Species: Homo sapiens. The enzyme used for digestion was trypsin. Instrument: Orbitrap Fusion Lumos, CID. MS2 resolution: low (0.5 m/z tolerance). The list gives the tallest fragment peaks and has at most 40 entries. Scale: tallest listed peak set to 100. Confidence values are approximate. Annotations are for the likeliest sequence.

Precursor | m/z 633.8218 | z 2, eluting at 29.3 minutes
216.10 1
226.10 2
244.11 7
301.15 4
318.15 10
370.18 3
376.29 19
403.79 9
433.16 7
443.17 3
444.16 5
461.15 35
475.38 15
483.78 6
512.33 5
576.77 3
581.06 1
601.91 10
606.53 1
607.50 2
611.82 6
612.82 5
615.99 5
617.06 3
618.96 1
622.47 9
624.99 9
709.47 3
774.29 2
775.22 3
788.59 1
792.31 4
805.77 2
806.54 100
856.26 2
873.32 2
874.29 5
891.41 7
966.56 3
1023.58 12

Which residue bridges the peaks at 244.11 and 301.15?
The two peaks differ by 57.04; this matches glycine (G), residue mass 57.02.

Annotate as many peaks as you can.
a(2) = 216.10 | b(2)-H2O = 226.10 | b(2) = 244.11 | b(3) = 301.15 | y(1) = 376.29 | y(5)^2 = 403.79 | a(4) = 433.16 | b(4)-H2O = 443.17 | b(4)-NH3 = 444.16 | b(4) = 461.15 | y(2) = 475.38 | y(6)^2 = 483.78 | y(7)^2 = 512.33 | y(8)^2 = 576.77 | y(3) = 622.47 | precursor-H2O^2 = 624.99 | y(4) = 709.47 | b(7)-H2O = 774.29 | b(7)-NH3 = 775.22 | b(7) = 792.31 | y(5) = 806.54 | b(8)-NH3 = 874.29 | b(8) = 891.41 | y(6) = 966.56 | y(7) = 1023.58

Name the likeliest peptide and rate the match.
NEGC[Carbamidomethyl]PSFVK[TMT6plex] (prob. 99%)

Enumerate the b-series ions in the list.
b2, b3, b4, b7 and b8.

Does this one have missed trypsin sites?
It has none.